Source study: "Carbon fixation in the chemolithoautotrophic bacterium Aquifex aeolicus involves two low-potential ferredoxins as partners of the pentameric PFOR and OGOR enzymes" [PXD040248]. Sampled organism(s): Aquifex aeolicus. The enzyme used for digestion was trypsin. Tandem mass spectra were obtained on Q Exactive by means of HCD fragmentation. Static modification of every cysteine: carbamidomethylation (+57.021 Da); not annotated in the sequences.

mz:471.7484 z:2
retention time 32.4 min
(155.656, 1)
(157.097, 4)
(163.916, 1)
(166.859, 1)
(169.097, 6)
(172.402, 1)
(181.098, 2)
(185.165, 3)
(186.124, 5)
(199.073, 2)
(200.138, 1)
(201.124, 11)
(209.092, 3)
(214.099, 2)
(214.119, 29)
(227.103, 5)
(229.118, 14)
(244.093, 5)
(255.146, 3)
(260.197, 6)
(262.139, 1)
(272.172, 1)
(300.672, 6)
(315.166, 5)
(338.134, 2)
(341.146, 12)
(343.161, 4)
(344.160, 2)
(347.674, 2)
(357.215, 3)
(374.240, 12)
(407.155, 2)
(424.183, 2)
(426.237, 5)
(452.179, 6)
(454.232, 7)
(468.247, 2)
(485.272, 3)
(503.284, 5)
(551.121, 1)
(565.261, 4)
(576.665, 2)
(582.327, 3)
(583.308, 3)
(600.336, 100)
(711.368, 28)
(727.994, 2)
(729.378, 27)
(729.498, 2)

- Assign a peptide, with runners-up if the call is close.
  - GGVEPENLK (almost certain)

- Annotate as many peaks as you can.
  y(2) 260.20 | y(3) 374.24 | y(4) 503.28 | y(5) 600.34 | y(5)++ 300.67 | y(6) 729.38 | b(3) 214.12 | b(4) 343.16 | y(3)-NH3 357.22 | y(4)-H2O 485.27 | y(5)-H2O 582.33 | y(5)-NH3 583.31 | y(6)-H2O 711.37 | a(3) 186.12 | a(4) 315.17 | int. GV 157.10 | int. VE-CO 201.12 | int. EP-H2O 209.09 | int. EP 227.10 | int. VE 229.12 | int. EN 244.09 | int. PEN 341.15 | int. PENL 454.23

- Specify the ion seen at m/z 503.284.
  Ion: y(4). m/z: 503.284. Corresponds to the last 4 residues (ENLK), charge 1+.

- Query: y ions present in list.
  y2, y3, y4, y5 and y6.

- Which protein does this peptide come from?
  Pyridoxal phosphate homeostasis protein (aq_274, O66631), residues 134 to 142.